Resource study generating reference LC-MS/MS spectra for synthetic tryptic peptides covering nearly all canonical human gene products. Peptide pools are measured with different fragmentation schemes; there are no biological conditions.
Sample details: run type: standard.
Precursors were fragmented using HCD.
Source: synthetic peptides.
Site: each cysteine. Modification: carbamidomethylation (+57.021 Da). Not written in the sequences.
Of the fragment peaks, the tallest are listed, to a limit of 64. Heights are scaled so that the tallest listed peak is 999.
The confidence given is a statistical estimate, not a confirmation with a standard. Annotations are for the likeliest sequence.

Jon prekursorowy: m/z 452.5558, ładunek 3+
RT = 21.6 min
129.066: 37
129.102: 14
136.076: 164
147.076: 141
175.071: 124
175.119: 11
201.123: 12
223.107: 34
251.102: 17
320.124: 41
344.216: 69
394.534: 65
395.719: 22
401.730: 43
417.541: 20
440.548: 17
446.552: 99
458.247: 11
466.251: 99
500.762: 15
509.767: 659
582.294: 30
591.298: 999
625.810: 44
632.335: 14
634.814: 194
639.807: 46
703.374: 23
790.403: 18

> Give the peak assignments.
175.119 (y1) | 344.216 (y6++) | 401.730 (y7++) | 466.251 (y8++) | 509.767 (y9++) | 591.298 (y10++) | 394.534 (y10+++) | 634.814 (y11++) | 175.071 (b2) | 458.247 (y4-NH3) | 500.762 (y9-H2O++) | 582.294 (y10-H2O++) | 625.810 (y11-H2O++) | 320.124 (b3-H2O) | 147.076 (a2) | 446.552 (precursor-H2O+++) | 223.107 (SY-CO internal) | 251.102 (SY internal) | 136.076 (imm(Y))

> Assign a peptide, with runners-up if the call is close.
SSYSEDIVGSRR
Confidence: 0.99